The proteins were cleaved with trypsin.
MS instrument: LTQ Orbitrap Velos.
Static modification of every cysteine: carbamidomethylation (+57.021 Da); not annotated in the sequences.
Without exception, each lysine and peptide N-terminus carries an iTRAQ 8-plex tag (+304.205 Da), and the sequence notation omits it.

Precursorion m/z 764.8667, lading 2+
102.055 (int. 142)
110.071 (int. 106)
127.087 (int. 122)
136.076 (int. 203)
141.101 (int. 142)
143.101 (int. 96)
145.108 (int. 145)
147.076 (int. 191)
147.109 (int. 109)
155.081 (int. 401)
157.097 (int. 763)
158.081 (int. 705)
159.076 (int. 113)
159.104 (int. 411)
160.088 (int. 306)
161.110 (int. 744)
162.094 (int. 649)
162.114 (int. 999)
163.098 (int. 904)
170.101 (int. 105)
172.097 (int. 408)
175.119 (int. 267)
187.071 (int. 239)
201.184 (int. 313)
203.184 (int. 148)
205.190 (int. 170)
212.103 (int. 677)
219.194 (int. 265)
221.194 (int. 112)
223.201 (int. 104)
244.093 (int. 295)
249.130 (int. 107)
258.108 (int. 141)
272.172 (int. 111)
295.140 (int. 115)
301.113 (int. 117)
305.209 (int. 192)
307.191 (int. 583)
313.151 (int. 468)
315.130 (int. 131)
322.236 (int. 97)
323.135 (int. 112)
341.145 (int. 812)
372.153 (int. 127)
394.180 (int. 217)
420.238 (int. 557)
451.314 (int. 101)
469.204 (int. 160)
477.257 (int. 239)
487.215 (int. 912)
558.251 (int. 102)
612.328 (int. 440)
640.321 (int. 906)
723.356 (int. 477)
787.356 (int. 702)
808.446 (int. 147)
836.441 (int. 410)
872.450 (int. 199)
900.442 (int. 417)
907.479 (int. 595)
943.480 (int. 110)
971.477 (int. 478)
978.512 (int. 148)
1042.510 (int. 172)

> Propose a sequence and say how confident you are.
DGYM[+15.9949]LAAPGGEGA
Conf.: confident

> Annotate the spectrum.
- 102.055: imm E
- 136.076: imm Y
- 147.076: y2
- 212.103: int. PGG
- 244.093: int. GGE
- 258.108: y3-H2O
- 301.113: int. GGEG
- 305.209: intact tag
- 315.130: y4-H2O
- 341.145: int. PGGE
- 372.153: y5-H2O
- 420.238: b1
- 469.204: y6-H2O
- 477.257: b2
- 487.215: y6
- 558.251: y7
- 612.328: a3
- 640.321: b3
- 723.356: b4-CH4SO
- 787.356: b4
- 836.441: b5-CH4SO
- 872.450: a5
- 900.442: b5
- 907.479: b6-CH4SO
- 943.480: a6
- 971.477: b6
- 978.512: b7-CH4SO
- 1042.510: b7